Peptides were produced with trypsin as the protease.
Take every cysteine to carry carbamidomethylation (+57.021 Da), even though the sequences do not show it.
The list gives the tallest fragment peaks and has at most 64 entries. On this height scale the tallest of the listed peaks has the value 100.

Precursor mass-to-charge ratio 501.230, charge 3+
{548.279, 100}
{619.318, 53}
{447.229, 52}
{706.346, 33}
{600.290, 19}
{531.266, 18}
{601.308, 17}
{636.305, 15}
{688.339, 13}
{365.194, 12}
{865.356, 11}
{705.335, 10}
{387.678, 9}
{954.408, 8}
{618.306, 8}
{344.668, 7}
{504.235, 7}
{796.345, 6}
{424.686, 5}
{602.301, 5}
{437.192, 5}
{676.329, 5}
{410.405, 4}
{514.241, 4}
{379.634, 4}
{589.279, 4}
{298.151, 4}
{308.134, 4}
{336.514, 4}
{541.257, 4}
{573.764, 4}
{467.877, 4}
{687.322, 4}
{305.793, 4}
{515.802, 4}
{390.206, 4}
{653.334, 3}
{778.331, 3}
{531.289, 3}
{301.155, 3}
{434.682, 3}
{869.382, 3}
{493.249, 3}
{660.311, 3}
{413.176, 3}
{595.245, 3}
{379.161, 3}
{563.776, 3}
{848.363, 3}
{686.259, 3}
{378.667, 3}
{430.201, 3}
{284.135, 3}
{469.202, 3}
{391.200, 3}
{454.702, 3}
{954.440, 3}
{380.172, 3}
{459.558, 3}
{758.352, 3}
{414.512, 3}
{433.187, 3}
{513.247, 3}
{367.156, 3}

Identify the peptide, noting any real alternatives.
1. LHGGPSSCSATGTNR, probability 0.99

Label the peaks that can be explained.
- 301.155: y6-H2O++
- 344.668: y7-H2O++
- 365.194: b4+
- 390.206: y3+
- 424.686: y8-H2O++
- 430.201: y4-NH3+
- 433.187: b9-H2O++
- 447.229: y4+
- 531.266: b6-H2O+
- 548.279: y5+
- 601.308: y6-H2O+
- 618.306: b7-H2O+
- 619.318: y6+
- 636.305: b7+
- 688.339: y7-H2O+
- 706.346: y7+
- 778.331: b8-H2O+
- 796.345: b8+
- 848.363: y8-H2O+
- 865.356: b9-H2O+
- 954.408: b10+

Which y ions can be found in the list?
y3, y4, y5, y6 and y7.

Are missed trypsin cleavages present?
Count: 0.